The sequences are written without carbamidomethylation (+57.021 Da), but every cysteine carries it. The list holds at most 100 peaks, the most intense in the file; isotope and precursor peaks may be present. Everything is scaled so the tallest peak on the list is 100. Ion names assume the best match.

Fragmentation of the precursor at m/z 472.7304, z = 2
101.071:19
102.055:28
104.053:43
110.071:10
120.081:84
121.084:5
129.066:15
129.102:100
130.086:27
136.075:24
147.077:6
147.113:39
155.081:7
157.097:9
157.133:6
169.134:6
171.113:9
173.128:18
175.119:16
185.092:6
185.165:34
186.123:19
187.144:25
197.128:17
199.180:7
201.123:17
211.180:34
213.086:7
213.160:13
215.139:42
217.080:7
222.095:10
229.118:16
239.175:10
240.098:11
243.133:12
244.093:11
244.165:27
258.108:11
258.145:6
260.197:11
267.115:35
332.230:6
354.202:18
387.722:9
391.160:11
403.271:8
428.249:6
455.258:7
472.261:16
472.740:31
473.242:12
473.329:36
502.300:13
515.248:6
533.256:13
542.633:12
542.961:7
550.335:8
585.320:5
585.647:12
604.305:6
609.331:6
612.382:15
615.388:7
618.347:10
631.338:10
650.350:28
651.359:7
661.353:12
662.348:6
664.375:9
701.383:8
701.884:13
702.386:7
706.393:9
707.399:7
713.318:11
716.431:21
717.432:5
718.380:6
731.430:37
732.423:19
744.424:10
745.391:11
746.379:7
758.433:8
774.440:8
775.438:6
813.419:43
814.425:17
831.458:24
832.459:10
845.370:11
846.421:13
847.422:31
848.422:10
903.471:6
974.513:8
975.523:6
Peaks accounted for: 129.102 y1-H2O, 120.081 immonium F, 104.053 immonium M, 813.419 y6, 147.113 y1, 267.115 a2, 102.055 immonium E, 650.350 y5, 130.086 y1-NH3, 136.075 immonium Y, 814.425 y6 isotope, 260.197 y2, 391.160 int NEF, 651.359 y5 isotope, 121.084 immonium F isotope
Rank 1: MYNEFLK
Chance of being right: 0.95
Other possibilities: n/a
Mods: none
Monoisotopic mass: 943.4473 Da
Matched intensity: 32%
Bond coverage: 4 of 6
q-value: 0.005
Measured neutral mass: 943.446 Da
Stretches of unproven order: N3-F5
Probable co-eluting peptide: LEQIGKELAELKEQEK, charge 4, m/z 472.01; its peaks: 243.133 b2, 533.256 y4, 661.353 y5, 774.440 y6, 974.513 y8

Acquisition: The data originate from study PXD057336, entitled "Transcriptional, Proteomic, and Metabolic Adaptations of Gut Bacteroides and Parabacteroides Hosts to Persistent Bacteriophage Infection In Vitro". Digestion of the proteins employed trypsin. How were the spectra acquired? On Orbitrap Exploris 480, using HCD.